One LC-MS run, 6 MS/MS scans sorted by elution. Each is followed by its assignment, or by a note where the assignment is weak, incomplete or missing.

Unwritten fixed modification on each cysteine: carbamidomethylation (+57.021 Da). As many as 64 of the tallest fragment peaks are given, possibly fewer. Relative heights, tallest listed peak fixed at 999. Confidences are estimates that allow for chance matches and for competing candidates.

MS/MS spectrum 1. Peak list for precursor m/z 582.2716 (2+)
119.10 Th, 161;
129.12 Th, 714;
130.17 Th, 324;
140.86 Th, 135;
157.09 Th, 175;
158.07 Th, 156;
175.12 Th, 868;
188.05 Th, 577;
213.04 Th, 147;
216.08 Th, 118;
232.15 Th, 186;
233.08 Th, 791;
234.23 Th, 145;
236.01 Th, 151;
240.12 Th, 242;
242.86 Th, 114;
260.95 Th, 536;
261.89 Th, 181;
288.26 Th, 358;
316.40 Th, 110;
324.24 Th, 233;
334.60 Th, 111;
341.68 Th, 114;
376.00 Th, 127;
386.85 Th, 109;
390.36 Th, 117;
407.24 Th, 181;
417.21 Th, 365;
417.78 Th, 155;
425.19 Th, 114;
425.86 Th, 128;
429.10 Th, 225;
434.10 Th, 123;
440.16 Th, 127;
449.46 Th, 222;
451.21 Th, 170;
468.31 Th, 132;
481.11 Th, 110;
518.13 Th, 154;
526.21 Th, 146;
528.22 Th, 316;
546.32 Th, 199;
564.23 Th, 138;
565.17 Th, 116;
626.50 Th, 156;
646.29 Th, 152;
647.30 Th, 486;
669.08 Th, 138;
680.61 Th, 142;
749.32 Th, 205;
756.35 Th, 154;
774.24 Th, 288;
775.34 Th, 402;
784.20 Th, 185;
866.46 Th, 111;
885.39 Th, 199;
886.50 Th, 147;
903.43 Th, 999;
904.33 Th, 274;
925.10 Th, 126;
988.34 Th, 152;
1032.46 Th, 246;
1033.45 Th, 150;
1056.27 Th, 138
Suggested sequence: MEEQTQQ[Deamidated]IR
Probability correct: 0.98
Other candidates: none found
Formula: C46H78N14O19S | Bonds covered: 7 of 8 | Source protein: Apolipoprotein E (Apoe, P08226) | Protein positions: 253-261
Fragment annotation: 157.09 is y1-H2O, 175.12 is y1, 233.08 is a2, 260.95 is b2, 288.26 is y2, 417.21 is y3, 518.13 is b4, 528.22 is y4-NH3, 646.29 is y5, 756.35 is y6-H2O, 774.24 is y6, 885.39 is y7-H2O, 903.43 is y7, 904.33 is y7 13C, 1032.46 is y8, 1033.45 is y8 13C

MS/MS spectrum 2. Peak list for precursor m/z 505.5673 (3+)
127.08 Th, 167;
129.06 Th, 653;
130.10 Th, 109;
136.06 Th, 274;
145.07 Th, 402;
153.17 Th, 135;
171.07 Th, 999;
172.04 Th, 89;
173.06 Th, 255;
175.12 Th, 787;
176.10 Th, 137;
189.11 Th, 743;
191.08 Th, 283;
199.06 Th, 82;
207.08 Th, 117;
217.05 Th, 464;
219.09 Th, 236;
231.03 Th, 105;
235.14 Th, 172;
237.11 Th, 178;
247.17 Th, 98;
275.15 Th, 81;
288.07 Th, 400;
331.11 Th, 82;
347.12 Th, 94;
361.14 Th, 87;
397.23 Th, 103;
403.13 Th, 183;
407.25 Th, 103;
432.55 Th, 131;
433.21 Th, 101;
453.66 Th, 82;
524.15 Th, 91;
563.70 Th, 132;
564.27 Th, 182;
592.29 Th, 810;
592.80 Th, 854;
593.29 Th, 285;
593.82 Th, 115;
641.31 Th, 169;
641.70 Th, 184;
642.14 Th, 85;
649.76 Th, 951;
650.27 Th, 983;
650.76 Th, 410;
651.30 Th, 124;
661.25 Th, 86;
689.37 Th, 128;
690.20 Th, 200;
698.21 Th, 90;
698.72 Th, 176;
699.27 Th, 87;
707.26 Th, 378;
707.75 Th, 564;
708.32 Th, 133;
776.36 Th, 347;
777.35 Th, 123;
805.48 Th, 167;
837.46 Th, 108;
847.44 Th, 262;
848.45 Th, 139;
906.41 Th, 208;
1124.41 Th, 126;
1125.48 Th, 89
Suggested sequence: TDN[Deamidated]GDFASFRVER
Probability correct: 0.85
Other candidates: none found
Formula: C64H95N19O24 | Bonds covered: 8 of 12 | Source protein: Histidine-rich glycoprotein (Hrg, Q9ESB3) | Protein positions: 165-177
Fragment annotation: 175.12 is y1, 189.11 is a2, 199.06 is b2-H2O, 217.05 is b2, 397.23 is y6++, 403.13 is y3, 432.55 is y7++, 564.27 is y9++, 592.29 is y10++, 650.27 is y11++, 689.37 is y5-NH3, 707.75 is y12++

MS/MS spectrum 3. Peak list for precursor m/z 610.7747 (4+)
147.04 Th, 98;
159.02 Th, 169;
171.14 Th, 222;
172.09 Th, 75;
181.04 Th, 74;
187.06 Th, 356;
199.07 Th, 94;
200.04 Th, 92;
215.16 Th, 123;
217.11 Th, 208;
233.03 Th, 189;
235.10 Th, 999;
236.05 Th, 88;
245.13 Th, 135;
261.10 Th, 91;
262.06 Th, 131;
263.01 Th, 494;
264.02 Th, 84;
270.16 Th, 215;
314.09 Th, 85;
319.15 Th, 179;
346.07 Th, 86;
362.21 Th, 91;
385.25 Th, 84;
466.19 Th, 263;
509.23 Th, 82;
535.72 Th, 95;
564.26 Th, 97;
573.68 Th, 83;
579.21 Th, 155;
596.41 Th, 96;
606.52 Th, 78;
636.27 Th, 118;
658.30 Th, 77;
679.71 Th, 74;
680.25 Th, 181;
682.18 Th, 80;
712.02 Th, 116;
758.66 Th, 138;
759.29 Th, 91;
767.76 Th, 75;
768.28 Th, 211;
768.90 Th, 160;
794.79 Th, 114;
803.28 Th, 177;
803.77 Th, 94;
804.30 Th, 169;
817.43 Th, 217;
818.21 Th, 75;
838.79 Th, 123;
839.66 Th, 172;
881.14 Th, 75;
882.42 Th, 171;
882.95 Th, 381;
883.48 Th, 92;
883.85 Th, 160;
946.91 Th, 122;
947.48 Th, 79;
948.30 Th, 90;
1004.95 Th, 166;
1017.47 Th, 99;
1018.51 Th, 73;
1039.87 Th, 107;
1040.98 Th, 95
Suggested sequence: no reliable match

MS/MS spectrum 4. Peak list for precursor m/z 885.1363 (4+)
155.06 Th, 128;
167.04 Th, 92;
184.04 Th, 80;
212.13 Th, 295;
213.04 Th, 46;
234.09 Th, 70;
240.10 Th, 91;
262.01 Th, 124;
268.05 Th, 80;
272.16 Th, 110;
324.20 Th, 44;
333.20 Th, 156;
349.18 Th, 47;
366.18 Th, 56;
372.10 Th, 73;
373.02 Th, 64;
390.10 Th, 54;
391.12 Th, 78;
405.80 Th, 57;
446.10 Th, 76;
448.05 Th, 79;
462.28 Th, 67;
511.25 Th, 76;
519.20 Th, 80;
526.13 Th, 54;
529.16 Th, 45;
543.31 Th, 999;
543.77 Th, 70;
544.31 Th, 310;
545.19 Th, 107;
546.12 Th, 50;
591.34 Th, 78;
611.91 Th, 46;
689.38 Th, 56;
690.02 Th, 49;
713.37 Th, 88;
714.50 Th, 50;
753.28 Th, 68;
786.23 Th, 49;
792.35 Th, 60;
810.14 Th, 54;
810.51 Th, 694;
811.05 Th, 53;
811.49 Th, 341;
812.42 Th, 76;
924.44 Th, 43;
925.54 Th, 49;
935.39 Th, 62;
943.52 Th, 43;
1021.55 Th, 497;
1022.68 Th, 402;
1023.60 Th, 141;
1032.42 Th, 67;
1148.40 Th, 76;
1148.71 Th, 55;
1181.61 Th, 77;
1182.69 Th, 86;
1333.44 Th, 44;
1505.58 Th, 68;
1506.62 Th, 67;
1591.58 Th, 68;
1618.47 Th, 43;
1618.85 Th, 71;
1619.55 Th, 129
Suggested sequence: TCQEN[Deamidated]GRWDGQTAICDDGAGYCPNPGIPIGTR
Probability correct: 0.80
Other candidates: none found
Fragment annotation: 167.04 is y3++, 234.09 is a2, 262.01 is b2, 272.16 is y5++, 333.20 is y3, 372.10 is b3-H2O, 390.10 is b3, 405.80 is y8++, 511.25 is y10++, 519.20 is b4, 543.31 is y5, 591.34 is y11++, 713.37 is y7, 714.50 is y7 13C, 753.28 is b13++, 810.51 is y8, 924.44 is y9, 1021.55 is y10, 1022.68 is y10 13C, 1148.40 is b9, 1181.61 is y11, 1333.44 is b11, 1505.58 is b13, 1506.62 is b13 13C

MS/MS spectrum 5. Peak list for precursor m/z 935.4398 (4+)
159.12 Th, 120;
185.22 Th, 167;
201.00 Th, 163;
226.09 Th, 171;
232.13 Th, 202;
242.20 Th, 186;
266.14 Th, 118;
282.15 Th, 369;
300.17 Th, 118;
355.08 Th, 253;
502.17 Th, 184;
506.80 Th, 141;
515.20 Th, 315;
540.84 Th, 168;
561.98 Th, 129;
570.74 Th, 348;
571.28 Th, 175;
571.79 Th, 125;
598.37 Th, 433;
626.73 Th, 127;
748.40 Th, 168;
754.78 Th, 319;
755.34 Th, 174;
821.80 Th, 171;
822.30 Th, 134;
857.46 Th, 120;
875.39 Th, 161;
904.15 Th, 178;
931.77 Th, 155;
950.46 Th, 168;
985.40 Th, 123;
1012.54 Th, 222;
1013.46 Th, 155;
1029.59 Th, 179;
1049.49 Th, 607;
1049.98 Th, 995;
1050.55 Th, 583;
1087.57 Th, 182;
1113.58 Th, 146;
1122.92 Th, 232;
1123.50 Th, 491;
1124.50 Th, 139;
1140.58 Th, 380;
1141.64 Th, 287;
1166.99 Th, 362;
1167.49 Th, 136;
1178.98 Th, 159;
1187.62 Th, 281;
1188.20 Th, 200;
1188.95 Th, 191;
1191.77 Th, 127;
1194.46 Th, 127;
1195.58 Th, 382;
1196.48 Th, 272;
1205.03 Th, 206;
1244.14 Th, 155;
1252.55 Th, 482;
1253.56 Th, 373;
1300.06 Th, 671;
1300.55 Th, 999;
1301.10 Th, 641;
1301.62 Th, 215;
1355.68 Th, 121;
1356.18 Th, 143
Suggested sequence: KLCMAALSHQPQEFPTYVEPTN[Deamidated]DEICEAFRR
Probability correct: 0.90
Other candidates: none found
Formula: C162H248N44O52S3 | Bonds covered: 11 of 30 | Source protein: Vitamin D-binding protein (Gc, P21614) | Protein positions: 120-150
Fragment annotation: 242.20 is b2, 506.80 is b9++, 515.20 is b4-H2O, 540.84 is y8++, 570.74 is b10++, 598.37 is y9++, 754.78 is y12++, 857.46 is b8-H2O, 875.39 is b8, 950.46 is y15++, 1012.54 is b9, 1013.46 is b9 13C, 1049.49 is y17++, 1123.50 is y18++, 1140.58 is b10, 1141.64 is b10 13C, 1166.99 is y29+++, 1187.62 is y19++, 1195.58 is y9, 1196.48 is y9 13C, 1300.55 is y21++

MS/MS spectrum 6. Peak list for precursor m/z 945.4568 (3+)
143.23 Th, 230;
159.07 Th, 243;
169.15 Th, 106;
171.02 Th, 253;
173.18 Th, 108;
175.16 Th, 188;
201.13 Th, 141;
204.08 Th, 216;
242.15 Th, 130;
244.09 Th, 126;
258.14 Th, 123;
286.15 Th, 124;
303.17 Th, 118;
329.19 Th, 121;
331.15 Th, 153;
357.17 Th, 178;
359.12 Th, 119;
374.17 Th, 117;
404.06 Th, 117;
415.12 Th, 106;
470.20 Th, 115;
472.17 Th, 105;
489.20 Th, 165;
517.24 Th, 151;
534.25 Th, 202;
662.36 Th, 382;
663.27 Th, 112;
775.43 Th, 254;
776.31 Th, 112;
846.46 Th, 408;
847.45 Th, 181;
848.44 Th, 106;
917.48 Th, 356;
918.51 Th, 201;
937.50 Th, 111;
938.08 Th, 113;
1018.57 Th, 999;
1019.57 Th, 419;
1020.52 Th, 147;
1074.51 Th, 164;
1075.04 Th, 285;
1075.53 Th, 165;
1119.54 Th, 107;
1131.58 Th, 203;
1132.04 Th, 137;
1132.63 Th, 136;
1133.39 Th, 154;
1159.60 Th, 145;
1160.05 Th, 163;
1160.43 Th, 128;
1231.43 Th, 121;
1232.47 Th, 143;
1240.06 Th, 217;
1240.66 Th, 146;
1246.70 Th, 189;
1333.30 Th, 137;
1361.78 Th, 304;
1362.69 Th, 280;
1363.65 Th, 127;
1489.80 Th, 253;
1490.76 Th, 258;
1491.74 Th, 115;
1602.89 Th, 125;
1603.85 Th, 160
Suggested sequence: AVN[Deamidated]ACGINCSALLQDDITAAIQCAKR
Probability correct: 0.98
Other candidates: none found
Formula: C115H196N36O41S3 | Bonds covered: 20 of 25 | Source protein: Lysozyme C-2 (Lyz2, P08905) | Protein positions: 91-116
Fragment annotation: 171.02 is b2, 175.16 is y1, 258.14 is a3, 286.15 is b3, 303.17 is y2, 329.19 is a4, 357.17 is b4, 374.17 is y3, 489.20 is a5, 517.24 is b5, 534.25 is y4, 662.36 is y5, 663.27 is y5 13C, 775.43 is y6, 776.31 is y6 13C, 846.46 is y7, 847.45 is y7 13C, 917.48 is y8, 918.51 is y8 13C, 937.50 is y17++, 1018.57 is y9, 1019.57 is y9 13C, 1074.51 is y19++, 1119.54 is b11, 1160.05 is y21++, 1232.47 is b12, 1240.06 is y22++, 1246.70 is y11, 1361.78 is y12, 1362.69 is y12 13C, 1489.80 is y13, 1490.76 is y13 13C, 1602.89 is y14

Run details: Biological source: Mus musculus. The digestion used trypsin. Fragment masses are of low resolution, good to about 0.5 m/z.